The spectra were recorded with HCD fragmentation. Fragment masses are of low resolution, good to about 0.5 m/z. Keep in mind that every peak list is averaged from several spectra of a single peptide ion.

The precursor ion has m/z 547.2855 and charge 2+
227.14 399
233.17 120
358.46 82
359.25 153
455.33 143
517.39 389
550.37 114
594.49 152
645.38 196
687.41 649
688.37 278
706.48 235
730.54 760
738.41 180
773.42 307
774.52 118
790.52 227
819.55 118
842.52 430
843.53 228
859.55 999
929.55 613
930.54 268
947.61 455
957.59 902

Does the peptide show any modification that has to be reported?
Modifications to report: none.

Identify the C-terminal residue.
Lysine, i.e. K.

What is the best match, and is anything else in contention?
HPENVQLEK
Conf.: high

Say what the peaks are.
517.39 [y4]; 730.54 [y6]; 859.55 [y7]; 947.61 [b8]; 687.41 [b6-H2O]; 929.55 [b8-H2O]; 790.52 [a7]

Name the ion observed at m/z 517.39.
The ion observed at m/z 517.39 is y4. It represents the last 4 residues (QLEK), charge 1+.

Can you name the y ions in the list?
y4, y6 and y7.

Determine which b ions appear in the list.
b8.

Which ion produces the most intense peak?
It is y7 at m/z 859.55: the last 7 residues (ENVQLEK), charge 1+.